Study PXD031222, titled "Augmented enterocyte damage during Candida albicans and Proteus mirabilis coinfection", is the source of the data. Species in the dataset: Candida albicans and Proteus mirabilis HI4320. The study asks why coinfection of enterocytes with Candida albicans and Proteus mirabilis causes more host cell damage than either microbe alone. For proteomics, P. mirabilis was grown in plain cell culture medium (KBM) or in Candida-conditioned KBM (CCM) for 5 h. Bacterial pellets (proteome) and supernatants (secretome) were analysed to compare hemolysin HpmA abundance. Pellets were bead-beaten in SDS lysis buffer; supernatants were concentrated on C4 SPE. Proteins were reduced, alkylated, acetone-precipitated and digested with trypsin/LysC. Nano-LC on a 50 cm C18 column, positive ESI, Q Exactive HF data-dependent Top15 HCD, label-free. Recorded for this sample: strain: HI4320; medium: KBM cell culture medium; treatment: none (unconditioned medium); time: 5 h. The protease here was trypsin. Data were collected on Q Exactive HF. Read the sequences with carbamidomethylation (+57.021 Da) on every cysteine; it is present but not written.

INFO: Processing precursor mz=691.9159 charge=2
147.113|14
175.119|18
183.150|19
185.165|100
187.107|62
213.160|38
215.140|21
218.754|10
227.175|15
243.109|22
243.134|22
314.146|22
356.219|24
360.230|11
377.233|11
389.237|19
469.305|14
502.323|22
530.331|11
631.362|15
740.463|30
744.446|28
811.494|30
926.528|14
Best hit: IVANQIIELLEK - 99%
Elemental formula: C63H111N15O19 | Precursor error: -0.6 ppm | Backbone bonds with an ion: 6 of 11 | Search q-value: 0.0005 | Observed mass: 1381.817 Da | Order not fixed by the main ion series: I1-V2, A3-I6, L10-E11
What each peak is: 147.113 is y1 | 185.165 is a2 | 213.160 is b2 | 314.146 is int ANQ | 356.219 is int IIE | 389.237 is y3 | 502.323 is y4 | 631.362 is y5 | 744.446 is y6